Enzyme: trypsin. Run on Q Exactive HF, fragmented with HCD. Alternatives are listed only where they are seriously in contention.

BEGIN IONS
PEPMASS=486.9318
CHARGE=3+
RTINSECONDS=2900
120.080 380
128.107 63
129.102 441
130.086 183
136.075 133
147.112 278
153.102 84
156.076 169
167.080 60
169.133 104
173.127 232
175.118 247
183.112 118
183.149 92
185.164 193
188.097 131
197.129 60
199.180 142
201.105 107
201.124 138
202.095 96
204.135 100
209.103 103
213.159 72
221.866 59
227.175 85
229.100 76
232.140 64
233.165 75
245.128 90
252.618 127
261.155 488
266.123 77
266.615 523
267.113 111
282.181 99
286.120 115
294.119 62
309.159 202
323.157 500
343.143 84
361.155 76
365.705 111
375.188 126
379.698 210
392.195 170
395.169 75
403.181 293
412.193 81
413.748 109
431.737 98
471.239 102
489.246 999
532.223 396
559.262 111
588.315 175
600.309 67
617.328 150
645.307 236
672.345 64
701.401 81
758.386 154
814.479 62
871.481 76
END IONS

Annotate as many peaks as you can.
147.112 [y1]; 204.135 [y2]; 261.155 [y3]; 392.195 [y4]; 489.246 [y5]; 245.128 [y5^2]; 588.315 [y6]; 701.401 [y7]; 814.479 [y8]; 209.103 [b2]; 266.123 [b3]; 403.181 [b4]; 202.095 [b4^2]; 532.223 [b5]; 266.615 [b5^2]; 645.307 [b6]; 323.157 [b6^2]; 758.386 [b7]; 379.698 [b7^2]; 871.481 [b8]; 129.102 [y1-18]; 130.086 [y1-17]; 617.328 [y12-17^2]; 375.188 [a4]; 169.133 [int(VP-28)]; 185.164 [int(LV-28)]; 197.129 [int(VP)]; 199.180 [int(LL-28)]; 201.105 [int(PM-28)]; 213.159 [int(LV)]; 227.175 [int(LL)]; 229.100 [int(PM)]; 286.120 [int(PMG)]; 343.143 [int(PMGG)]; 395.169 [int(AGHE)]

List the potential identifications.
HAGHELLLVPMGGK
Estimated confidence: 99%

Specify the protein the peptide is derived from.
Nitric oxide-associated protein 1 (Noa1, Q9JJG9), residues 582 to 595.

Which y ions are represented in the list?
y1, y2, y3, y4, y5, y6, y7 and y8.

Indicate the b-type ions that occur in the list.
b2, b3, b4, b5, b6, b7 and b8.

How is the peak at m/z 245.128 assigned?
m/z 245.128, ion y5^2, the last 5 residues (PMGGK), charge 2+.